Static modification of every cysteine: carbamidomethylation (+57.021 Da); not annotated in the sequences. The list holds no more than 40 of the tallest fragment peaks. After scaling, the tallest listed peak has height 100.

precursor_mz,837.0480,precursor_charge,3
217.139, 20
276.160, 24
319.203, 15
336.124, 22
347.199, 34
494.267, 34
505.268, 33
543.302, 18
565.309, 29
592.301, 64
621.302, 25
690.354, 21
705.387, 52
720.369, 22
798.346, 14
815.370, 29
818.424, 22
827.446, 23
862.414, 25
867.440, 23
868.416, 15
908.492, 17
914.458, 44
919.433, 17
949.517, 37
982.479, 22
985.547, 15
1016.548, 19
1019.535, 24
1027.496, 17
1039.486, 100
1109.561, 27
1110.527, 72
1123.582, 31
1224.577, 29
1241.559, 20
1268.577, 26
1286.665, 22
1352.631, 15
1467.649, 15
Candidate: IMQSSSEVGYDAMAGDFVN[+0.9840]MVEK - fairly confident
Modified residues: deamidation on N19
Formula: C106H165N25O39S3
Mass error: +14.5 ppm
Cleavages seen: 10 of 22
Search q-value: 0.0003
Precursor neutral mass: 2508.122 Da
Peak identities:
  276.160 y2
  621.302 y5
  720.369 y6
  867.440 y7
  982.479 y8
  1039.486 y9
  1110.527 y10
  1241.559 y11
  862.414 b8
  919.433 b9
  1268.577 b12
  815.370 y15-H2O^2
  217.139 a2
  336.124 internal-GYD

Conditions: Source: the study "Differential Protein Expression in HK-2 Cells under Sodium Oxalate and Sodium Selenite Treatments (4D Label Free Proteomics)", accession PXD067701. The sample derives from Homo sapiens. Conditions of this sample: strain: HK-2; material: cells; treatment: sodium oxalate. The proteins had been digested by trypsin. The instrument was Q Exactive, and the fragmentation method was HCD.